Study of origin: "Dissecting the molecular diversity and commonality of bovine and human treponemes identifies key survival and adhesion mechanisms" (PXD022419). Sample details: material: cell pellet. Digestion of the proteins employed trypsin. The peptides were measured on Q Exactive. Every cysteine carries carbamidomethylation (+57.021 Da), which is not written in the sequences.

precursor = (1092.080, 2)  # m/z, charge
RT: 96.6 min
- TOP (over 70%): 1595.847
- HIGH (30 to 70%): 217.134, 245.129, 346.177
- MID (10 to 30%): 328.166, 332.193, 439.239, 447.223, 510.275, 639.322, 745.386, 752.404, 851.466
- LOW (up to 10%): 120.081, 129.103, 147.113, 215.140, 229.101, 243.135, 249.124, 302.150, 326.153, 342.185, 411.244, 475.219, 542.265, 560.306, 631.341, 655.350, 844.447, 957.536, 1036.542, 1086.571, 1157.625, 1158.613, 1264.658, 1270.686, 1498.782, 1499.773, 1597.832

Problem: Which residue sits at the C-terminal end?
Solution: K, that is, lysine.

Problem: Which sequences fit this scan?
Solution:
1. ELPFTPPMLAELVNAIDGQK (99%)

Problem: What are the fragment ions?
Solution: 1595.85 -> y15, 245.13 -> int(PF), 346.18 -> int(PFT), 217.13 -> int(PF-CO), 328.17 -> int(PFT-H2O), 332.19 -> y3, 439.24 -> int(PPML), 745.39 -> y7, 639.32 -> int(PPMLAE), 447.22 -> y4, 510.28 -> int(PPMLA), 215.14 -> a2, 957.54 -> y9, 249.12 -> int(FT), 243.14 -> b2, 1499.77 -> y14 13C, 1157.63 -> y11, 1086.57 -> y10, 1498.78 -> y14, 326.15 -> int(PPM), 844.45 -> y8, 120.08 -> imm. F, 1270.69 -> y12, 542.27 -> int(PMLAE), 560.31 -> y5, 129.10 -> y1-H2O, 147.11 -> y1, 229.10 -> int(PM), 631.34 -> y6, 342.19 -> int(PML), 655.35 -> int(PMLAEL)

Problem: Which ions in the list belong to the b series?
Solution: b2.

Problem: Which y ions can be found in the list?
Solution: y1, y3, y4, y5, y6, y7, y8, y9, y10, y11, y12, y14 and y15.

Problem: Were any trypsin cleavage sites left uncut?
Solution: Missed sites: 0.